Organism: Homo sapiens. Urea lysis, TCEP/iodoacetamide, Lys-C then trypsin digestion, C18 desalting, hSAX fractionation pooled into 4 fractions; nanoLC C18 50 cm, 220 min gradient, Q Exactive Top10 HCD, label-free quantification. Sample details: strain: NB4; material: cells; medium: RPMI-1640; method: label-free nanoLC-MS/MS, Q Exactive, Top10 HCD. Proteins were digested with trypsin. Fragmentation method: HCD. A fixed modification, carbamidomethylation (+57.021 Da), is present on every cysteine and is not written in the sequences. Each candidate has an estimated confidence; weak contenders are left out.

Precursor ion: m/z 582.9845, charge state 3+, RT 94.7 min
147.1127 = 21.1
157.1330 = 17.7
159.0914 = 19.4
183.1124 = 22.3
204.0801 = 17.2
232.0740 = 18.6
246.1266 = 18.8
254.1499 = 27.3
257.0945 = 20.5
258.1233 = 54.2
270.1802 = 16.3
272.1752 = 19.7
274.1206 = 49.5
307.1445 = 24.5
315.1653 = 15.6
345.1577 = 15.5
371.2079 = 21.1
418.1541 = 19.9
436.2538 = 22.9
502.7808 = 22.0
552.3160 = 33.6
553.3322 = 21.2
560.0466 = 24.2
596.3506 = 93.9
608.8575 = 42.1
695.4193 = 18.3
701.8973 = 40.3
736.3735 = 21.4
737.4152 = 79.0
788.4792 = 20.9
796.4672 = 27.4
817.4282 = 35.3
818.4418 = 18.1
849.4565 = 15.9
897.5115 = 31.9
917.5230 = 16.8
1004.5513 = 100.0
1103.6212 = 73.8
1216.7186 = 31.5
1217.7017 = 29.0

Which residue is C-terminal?
The residue is lysine (K).

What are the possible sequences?
LCAWLVSELRVLCK
Probability: 0.99

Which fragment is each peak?
y1 (147.1127), y2 (307.1445), y6 (788.4792), y7 (917.5230), y8 (1004.5513), y8++ (502.7808), y9 (1103.6212), y9++ (552.3160), y10 (1216.7186), y10++ (608.8575), y11++ (701.8973), y12++ (737.4152), y13++ (817.4282), b2 (274.1206), b3 (345.1577), a2 (246.1266), internal CA-CO (204.0801), internal CA (232.0740), internal AW (258.1233), internal AWL (371.2079), internal CAW (418.1541), Imm-W (159.0914)

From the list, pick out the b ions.
b2 and b3.

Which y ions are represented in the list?
y1, y2, y6, y7, y8, y9, y10, y11, y12 and y13.

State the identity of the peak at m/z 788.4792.
For m/z 788.4792, the assignment is y6: the last 6 residues (LRVLCK), charge 1+.

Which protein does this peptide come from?
Protein FAM98A (FAM98A, Q8NCA5), residues 45 to 58.